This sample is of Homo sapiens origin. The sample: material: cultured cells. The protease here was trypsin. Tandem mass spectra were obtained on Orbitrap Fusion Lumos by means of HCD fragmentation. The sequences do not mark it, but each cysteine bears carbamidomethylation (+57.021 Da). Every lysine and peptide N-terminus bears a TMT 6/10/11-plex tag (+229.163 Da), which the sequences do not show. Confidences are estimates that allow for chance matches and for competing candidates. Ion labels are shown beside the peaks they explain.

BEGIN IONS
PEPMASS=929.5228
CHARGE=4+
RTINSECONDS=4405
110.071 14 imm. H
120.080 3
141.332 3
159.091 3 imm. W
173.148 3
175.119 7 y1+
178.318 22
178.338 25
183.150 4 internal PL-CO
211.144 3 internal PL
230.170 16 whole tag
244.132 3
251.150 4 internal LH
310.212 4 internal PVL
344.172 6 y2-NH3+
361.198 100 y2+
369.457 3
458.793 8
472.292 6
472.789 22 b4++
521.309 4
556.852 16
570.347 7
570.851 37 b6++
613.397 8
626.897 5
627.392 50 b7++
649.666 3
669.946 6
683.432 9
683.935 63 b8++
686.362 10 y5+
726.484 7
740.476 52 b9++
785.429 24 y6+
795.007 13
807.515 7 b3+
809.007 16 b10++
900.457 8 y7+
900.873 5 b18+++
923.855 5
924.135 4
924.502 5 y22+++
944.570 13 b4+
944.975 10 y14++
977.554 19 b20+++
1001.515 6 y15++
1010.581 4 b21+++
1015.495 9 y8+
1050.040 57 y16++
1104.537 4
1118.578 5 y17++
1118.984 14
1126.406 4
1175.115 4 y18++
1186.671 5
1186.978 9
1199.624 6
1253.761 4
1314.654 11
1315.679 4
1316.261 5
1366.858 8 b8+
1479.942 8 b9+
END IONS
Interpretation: GYKHPVLLLHPLGGWTKDDDVPLDWR
Estimated confidence: 99%
Explained intensity: 73%
Cleavages seen: 15 of 25
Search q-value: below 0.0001
Measured neutral mass: 3714.062 Da
Stretches of unproven order: G1-K3, P5-V6, G13-D18, P22-D24